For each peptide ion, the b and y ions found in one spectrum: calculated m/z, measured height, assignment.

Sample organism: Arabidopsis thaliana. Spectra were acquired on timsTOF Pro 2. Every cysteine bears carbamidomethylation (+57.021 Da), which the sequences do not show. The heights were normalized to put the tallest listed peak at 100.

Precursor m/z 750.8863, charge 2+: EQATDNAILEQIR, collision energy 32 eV
288.203 58 y2
416.262 67 y3
430.193 46 b4
545.220 30 b5
545.304 44 y4
658.388 62 y5
659.263 44 b6
730.300 46 b7
771.472 100 y6
842.509 42 y7
843.384 11 b8
956.468 22 b9
956.552 42 y8
1071.579 34 y9
1172.627 14 y10
1243.664 36 y11

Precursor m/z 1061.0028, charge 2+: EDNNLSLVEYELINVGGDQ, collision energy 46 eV
262.103 88 y2
376.146 96 y4
586.247 92 b5
589.258 47 y6
673.279 44 b6
702.342 100 y7
786.363 71 b7
885.431 93 b8
1014.474 18 b9

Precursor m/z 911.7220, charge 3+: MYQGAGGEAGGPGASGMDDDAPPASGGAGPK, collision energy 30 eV
419.725 100 y10++
486.267 42 y6
551.228 60 b5
608.250 22 b6
627.784 67 y14++
693.304 26 y15++
741.389 28 y9
838.442 54 y10
865.351 30 b9
979.394 29 b11
1204.505 26 b14
1254.560 52 y14

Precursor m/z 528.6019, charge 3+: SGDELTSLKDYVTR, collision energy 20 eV
260.088 85 b3
389.130 45 b4
491.272 67 y8++
502.214 62 b5
538.298 54 y4
598.338 99 y10++
653.325 76 y5
662.859 76 y11++
720.372 100 y12++
748.883 48 y13++

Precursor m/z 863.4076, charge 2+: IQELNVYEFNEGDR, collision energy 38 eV
371.193 69 b3
484.277 62 b4
737.321 70 y6
860.451 18 b7
866.364 100 y7
989.494 9 b8
1029.427 82 y8
1128.496 93 y9
1242.539 49 y10
1484.665 11 y12

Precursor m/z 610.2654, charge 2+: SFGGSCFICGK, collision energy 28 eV
235.108 71 b2
364.165 89 y3
477.249 63 y4
624.317 68 y5
743.282 33 b7
784.348 67 y6
928.402 69 y8
985.423 100 y9

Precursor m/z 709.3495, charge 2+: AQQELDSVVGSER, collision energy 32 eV
328.162 40 b3
391.194 86 y3
448.215 72 y4
547.283 43 y5
570.288 70 b5
646.352 79 y6
733.384 85 y7
848.411 37 y8
871.416 39 b8
961.495 34 y9
970.484 100 b9
1027.505 84 b10
1090.537 66 y10
1218.596 36 y11
1243.580 34 b12

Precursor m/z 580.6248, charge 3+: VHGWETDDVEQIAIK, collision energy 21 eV
331.234 49 y3
470.693 86 b8++
572.377 20 y5
609.278 100 b5
701.419 81 y6
710.326 7 b6
825.353 34 b7
915.515 36 y8
940.380 37 b8
1030.542 21 y9
1039.448 58 b9

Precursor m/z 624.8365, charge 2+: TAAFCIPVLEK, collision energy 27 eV
276.155 77 y2
391.198 78 b4
551.228 46 b5
585.361 74 y5
664.312 86 b6
698.445 73 y6
858.475 100 y7
860.433 52 b8
1005.544 46 y8
1076.581 49 y9

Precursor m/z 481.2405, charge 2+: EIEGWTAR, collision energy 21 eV
347.204 100 y3
533.283 60 y4
590.305 93 y5
615.277 45 b5
719.347 62 y6
832.431 54 y7

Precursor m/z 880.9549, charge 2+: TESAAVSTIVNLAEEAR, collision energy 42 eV
460.204 100 b5
504.241 47 y4
559.272 73 b6
575.278 96 y5
802.405 46 y7
860.436 34 b9
901.474 50 y8
1202.638 41 y11
1301.706 27 y12
1530.812 47 y15

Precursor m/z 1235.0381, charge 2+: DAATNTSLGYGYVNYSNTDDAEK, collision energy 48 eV
347.193 66 y3
574.247 43 b6
577.246 24 y5
661.279 78 b7
678.294 78 y6
774.363 80 b8
792.337 54 y7
879.369 100 y8
994.448 46 b10
1042.432 53 y9
1051.469 48 b11
1156.475 87 y10
1255.544 52 y11
1475.629 39 y13
1695.713 45 y15